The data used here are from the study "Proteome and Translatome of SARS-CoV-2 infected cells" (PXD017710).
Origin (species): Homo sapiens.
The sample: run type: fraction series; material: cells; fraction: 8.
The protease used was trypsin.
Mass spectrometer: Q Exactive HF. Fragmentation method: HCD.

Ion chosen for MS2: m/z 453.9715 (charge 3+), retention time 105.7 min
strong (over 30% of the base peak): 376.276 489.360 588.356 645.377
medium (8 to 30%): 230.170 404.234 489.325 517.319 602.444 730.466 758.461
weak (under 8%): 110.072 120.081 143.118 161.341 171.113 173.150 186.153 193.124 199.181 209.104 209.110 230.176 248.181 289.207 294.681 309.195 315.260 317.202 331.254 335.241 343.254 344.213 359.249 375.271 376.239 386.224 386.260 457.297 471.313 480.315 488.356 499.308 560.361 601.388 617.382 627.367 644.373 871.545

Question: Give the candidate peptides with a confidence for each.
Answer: [+229.1629]-SSIAGLLLK[+229.1629] 0.99

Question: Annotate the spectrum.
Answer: int. GL-CO (143.118) | int. GL (171.113) | intact tag (230.170) | a1 (289.207) | b1 (317.202) | y1-NH3 (359.249) | a2 (376.239) | y1 (376.276) | b2-H2O (386.224) | b2 (404.234) | a3 (489.325) | y2 (489.360) | b3-H2O (499.308) | b3 (517.319) | a4 (560.361) | b4 (588.356) | y3 (602.444) | a5 (617.382) | b5-H2O (627.367) | b5 (645.377) | a6 (730.466) | b6 (758.461) | b7 (871.545)

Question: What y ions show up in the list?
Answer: y1, y2 and y3.

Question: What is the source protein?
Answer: Plectin (PLEC, Q15149), residues 2833 to 2841.